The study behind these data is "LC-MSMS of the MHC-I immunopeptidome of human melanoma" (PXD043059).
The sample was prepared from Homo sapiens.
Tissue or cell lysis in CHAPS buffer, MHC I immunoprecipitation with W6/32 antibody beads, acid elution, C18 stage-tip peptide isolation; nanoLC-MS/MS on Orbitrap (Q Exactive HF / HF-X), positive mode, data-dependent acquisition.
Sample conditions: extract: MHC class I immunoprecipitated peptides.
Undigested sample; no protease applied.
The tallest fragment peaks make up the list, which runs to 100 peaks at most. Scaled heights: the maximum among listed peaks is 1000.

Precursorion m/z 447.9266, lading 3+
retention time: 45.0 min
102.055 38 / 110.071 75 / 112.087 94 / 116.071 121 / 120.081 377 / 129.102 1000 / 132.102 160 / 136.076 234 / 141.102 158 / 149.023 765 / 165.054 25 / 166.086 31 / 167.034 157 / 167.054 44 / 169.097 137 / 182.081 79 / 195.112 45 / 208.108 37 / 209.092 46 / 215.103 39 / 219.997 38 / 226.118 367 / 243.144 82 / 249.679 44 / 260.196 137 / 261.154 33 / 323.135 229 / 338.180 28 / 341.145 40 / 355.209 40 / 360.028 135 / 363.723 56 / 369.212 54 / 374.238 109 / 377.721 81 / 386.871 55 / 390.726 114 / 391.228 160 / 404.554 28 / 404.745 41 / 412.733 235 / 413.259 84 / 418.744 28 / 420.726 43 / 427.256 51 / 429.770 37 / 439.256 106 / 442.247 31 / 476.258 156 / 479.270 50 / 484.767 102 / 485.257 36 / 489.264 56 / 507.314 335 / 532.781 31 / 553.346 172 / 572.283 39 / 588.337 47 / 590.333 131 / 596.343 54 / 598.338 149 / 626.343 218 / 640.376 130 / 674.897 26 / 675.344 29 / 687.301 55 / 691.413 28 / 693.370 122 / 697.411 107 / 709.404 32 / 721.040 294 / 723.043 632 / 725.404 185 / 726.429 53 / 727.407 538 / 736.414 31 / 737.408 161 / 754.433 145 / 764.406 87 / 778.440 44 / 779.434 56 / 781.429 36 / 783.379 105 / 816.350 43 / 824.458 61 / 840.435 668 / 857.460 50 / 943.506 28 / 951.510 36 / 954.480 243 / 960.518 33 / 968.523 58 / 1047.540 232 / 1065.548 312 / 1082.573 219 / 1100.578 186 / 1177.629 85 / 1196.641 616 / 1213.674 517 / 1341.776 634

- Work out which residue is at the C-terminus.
  Leucine or isoleucine, written L/I.

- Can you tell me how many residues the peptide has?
  The peptide has 12 residues.

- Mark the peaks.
  132.102	y1 +L
260.196	y2 +K
374.238	y3 +N
489.264	y4 +D
588.337	y5 +V
960.518	y9
1213.674	y11 +PR
754.433	b7
377.721	b7(2+)
427.256	b8(2+) +V
968.523	b9 +D
484.767	b9(2+)
1082.573	b10 +N
1196.641	y11-NH3
598.338	y11-H2O(2+)
590.333	b6-NH3
736.414	b7-H2O
737.408	b7-NH3
369.212	b7-NH3(2+)
418.744	b8-NH3(2+)
951.510	b9-NH3
476.258	b9-NH3(2+)
1065.548	b10-NH3
532.781	b10-H2O(2+)
442.247	parent-NH3(3+)
226.118	internal-PAG
479.270	internal-PRPAG
626.343	internal-PRPAGF
112.087	immonium R-NH3
120.081	immonium F

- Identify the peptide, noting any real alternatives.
  1. KPRPAGFVDNKL | near certain